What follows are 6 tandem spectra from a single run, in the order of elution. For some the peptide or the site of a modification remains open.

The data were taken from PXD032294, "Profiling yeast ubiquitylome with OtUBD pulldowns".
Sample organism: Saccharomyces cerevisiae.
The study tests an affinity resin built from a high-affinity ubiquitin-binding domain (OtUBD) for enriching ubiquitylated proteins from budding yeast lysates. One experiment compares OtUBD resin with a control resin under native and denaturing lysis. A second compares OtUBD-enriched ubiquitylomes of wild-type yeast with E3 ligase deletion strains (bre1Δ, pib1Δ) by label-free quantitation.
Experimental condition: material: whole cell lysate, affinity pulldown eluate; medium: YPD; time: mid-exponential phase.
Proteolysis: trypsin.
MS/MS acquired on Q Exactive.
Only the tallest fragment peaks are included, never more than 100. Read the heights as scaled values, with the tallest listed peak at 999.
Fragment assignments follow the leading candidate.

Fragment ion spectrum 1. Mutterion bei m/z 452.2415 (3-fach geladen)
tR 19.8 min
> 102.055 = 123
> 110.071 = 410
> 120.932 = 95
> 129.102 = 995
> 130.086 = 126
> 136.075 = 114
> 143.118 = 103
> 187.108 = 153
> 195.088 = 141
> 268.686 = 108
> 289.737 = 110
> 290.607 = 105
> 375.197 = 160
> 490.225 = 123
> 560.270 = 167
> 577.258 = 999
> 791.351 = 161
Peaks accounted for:
Imm-H	110.07
b2^2+	129.10
y1-17	130.09
int. VS	187.11
int. HG	195.09
y3	375.20
y4	490.23
y5	577.26
y7	791.35
Sequence: KKHGIDVSDNNK
Conf.: 0.90
Modifications: none; Precursor mass error: +1.9 ppm; Measured neutral mass: 1353.703 Da; Order not shown by the fragments: H3-I5, D6-V7, N10-K12

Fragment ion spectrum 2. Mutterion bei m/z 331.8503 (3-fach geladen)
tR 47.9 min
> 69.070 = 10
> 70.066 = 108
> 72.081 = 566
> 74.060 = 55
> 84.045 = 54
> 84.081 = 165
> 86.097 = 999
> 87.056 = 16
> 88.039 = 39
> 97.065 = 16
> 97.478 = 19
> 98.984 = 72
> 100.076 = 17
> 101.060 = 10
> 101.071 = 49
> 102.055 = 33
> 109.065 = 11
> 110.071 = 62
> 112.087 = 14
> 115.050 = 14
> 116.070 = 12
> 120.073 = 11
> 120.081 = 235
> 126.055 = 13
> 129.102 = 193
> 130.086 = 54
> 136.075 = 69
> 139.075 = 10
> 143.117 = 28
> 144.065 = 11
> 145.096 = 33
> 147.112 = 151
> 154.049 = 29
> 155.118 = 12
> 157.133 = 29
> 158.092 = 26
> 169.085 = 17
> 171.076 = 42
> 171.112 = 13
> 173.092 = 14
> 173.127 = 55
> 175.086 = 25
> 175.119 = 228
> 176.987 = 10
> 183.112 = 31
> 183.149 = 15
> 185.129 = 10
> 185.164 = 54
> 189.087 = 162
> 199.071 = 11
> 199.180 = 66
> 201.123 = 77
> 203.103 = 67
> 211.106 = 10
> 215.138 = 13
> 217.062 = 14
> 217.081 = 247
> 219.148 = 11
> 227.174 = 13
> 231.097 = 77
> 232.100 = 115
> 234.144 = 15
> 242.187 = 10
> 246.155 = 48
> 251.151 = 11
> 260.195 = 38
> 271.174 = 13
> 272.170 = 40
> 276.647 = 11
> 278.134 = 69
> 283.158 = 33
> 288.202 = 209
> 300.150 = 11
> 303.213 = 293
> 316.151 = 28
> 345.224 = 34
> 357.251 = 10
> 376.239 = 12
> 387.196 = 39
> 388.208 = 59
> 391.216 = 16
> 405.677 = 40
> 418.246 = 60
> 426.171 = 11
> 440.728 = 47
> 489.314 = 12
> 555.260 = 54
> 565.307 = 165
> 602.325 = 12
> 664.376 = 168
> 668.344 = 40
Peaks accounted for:
Imm-V	72.08
Imm-E-18	84.05
Imm-K-17	84.08
Imm-L/I	86.10
Imm-D	88.04
Imm-E	102.06
Imm-R-17	112.09
Imm-F	120.08
y1-17	158.09
a2	173.13
y1	175.12
b2-18	183.11
int. SE-28	189.09
int. SE-18	199.07
b2	201.12
int. SE	217.08
y4^2+	283.16
y2	303.21
int. SEV	316.15
y6-18^2+	388.21
y7^2+	440.73
y4	565.31
y5	664.38
Sequence: LSEVFDKR
Conf.: 0.99
Modifications: none; Precursor mass error: -0.0 ppm; Measured neutral mass: 992.529 Da; Order not shown by the fragments: F5-D6

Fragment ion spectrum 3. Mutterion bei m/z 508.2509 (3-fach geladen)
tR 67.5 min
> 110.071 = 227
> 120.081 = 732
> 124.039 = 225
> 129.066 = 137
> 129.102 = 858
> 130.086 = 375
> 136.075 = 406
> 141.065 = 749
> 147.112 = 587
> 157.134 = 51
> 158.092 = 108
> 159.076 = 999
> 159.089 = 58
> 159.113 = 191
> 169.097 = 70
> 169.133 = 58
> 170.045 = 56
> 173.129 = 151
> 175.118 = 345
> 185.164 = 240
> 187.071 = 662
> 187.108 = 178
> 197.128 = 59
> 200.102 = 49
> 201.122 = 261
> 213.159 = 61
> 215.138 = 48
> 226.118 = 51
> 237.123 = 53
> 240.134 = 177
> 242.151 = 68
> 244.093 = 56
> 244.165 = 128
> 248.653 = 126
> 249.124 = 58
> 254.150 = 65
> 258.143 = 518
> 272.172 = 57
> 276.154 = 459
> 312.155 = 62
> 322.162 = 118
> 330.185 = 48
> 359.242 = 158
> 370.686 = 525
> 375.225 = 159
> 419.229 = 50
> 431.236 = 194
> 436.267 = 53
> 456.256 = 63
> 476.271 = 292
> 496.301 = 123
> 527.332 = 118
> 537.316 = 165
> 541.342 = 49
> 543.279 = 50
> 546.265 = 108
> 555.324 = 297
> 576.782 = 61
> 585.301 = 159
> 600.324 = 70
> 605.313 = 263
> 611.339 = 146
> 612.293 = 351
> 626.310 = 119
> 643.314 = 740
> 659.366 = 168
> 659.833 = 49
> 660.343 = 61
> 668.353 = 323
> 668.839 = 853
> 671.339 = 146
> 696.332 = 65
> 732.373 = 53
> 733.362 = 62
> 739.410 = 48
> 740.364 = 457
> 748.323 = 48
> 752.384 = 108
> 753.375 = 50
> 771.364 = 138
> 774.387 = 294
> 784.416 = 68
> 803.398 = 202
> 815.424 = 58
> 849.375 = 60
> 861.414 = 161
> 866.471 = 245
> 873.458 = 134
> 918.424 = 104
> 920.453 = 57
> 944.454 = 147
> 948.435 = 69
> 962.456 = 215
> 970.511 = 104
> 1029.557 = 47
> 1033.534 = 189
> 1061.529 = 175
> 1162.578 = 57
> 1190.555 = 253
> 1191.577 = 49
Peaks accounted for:
Imm-F	120.08
y1-18	129.10
y1-17	130.09
y1	147.11
a2	159.08
b2	187.07
y2-18	258.14
y2	276.15
y3	375.23
int. LARD	456.26
y4	476.27
y9^2+	576.78
y5	605.31
y10^2+	612.29
y11-18^2+	659.83
y11^2+	668.84
y12^2+	733.36
y6	752.38
b7	771.36
b8	918.42
Sequence: GELARDEFETVEK
Conf.: 0.99
Modifications: none; Precursor mass error: -0.2 ppm; Measured neutral mass: 1521.731 Da; Order not shown by the fragments: R5-E7

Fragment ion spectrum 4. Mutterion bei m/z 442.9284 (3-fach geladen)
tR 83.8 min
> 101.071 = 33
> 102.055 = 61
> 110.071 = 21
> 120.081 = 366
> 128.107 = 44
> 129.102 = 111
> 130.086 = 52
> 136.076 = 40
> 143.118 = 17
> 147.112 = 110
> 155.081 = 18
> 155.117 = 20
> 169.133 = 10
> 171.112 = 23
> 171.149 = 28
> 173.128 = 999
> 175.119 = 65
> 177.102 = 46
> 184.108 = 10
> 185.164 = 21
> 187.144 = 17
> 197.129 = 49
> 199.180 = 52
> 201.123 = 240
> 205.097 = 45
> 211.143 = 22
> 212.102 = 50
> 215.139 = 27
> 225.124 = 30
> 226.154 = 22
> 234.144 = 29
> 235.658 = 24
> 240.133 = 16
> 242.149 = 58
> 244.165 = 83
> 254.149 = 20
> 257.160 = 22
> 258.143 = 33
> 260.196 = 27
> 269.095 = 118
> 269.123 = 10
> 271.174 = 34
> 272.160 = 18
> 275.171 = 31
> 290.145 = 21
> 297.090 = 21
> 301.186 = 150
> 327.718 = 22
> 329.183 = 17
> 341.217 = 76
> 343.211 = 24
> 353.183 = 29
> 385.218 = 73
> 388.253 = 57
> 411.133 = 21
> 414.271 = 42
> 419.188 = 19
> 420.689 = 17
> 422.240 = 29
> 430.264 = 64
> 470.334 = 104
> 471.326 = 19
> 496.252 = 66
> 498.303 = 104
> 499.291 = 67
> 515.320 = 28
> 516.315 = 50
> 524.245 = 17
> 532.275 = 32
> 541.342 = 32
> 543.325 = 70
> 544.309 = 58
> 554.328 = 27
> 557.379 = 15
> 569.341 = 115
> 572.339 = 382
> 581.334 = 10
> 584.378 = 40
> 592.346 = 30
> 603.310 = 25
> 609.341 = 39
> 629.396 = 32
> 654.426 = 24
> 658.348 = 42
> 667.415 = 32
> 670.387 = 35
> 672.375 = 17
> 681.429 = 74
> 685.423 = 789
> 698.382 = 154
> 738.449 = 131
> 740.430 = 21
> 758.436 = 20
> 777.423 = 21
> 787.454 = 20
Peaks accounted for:
Imm-Q	101.07
Imm-E	102.06
y1-18	129.10
y1-17	130.09
y1	147.11
b3-18^2+	184.11
y2-18	257.16
y2-17	258.14
y2	275.17
b3	385.22
y3	388.25
b4	498.30
y4-17	499.29
y4	516.32
a5	541.34
b5	569.34
y5	629.40
a6	670.39
b6	698.38
y6-18	740.43
y6	758.44
Sequence: IRDLAELQLQK
Conf.: 0.90
Modifications: none; Precursor mass error: -2.5 ppm; Measured neutral mass: 1325.763 Da; Order not shown by the fragments: I1-D3

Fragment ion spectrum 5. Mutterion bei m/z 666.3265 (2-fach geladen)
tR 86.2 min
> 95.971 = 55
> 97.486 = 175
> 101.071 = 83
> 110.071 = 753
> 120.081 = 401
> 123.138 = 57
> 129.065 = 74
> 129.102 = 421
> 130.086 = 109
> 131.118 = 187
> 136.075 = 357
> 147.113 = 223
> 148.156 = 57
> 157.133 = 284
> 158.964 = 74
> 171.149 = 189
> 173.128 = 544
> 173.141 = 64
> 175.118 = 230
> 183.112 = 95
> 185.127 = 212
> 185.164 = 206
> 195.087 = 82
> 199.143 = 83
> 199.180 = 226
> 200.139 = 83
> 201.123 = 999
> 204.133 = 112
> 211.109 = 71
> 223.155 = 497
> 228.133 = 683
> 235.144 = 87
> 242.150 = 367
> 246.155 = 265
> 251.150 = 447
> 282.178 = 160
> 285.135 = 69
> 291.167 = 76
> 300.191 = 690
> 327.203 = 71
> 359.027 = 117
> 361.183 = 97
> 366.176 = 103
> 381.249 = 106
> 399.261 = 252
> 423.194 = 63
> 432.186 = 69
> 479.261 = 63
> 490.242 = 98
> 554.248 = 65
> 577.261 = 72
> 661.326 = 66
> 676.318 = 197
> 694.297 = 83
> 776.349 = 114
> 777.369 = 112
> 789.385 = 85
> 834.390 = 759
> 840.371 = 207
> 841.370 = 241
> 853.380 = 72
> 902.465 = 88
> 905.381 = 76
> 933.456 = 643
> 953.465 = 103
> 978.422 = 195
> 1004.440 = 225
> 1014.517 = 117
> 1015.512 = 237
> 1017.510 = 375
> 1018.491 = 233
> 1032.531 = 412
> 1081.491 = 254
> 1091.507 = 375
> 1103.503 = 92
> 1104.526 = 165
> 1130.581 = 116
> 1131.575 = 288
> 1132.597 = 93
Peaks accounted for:
Imm-H	110.07
y1	175.12
a2	223.16
b2	251.15
b3	366.18
b4	479.26
y4-64	490.24
y4	554.25
y7-64	789.39
y7	853.38
y9	1081.49
y10-64	1130.58
Sequence: HLDLIADMM[Oxidation]TR
Conf.: 0.45
Could also be: HLDLIADM[Oxidation]MTR 0.45
Measured neutral mass: 1330.638 Da

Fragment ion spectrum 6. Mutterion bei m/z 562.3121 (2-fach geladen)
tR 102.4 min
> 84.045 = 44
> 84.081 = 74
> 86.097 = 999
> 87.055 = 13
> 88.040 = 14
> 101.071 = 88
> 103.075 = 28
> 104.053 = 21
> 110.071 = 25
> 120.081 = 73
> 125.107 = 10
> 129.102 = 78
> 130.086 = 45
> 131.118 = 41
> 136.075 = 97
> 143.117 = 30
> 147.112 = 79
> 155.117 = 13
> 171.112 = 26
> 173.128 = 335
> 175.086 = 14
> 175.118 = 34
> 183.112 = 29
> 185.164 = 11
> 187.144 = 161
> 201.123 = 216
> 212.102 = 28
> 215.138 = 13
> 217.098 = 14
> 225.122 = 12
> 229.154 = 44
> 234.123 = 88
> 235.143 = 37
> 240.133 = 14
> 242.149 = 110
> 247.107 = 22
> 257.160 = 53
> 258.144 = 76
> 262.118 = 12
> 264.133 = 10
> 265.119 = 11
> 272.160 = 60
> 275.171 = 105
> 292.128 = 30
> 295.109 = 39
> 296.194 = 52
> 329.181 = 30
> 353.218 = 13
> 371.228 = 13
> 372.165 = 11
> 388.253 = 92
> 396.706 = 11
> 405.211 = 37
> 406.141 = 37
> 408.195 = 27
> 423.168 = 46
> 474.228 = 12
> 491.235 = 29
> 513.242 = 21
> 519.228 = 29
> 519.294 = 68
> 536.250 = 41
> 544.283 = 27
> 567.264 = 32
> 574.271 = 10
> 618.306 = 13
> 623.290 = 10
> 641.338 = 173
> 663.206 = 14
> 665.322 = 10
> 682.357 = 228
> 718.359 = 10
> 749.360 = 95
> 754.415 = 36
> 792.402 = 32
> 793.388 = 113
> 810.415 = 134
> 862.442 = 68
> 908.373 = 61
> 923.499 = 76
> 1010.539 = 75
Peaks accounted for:
Imm-Q-17	84.05
Imm-K-17	84.08
Imm-L/I	86.10
Imm-Q	101.07
Imm-M	104.05
y1-18	129.10
y1-17	130.09
Imm-Y	136.08
y1	147.11
a2	173.13
b2-18	183.11
b2	201.12
int. IQ	242.15
y2-18	257.16
y2-17	258.14
int. QY-28	264.13
y2	275.17
int. QY	292.13
int. YM	295.11
b3-18	296.19
int. SIQ	329.18
y3-17	371.23
y3	388.25
int. IQY	405.21
int. YMI	408.20
int. QYM	423.17
y4	519.29
int. IQYM	536.25
y5	682.36
b6-18	718.36
y6-17	793.39
y6	810.42
y7	923.50
y8	1010.54
Sequence: LSIQYMIQK
Conf.: 0.99
Modifications: none; Precursor mass error: -1.0 ppm; Measured neutral mass: 1122.610 Da; Order not shown by the fragments: none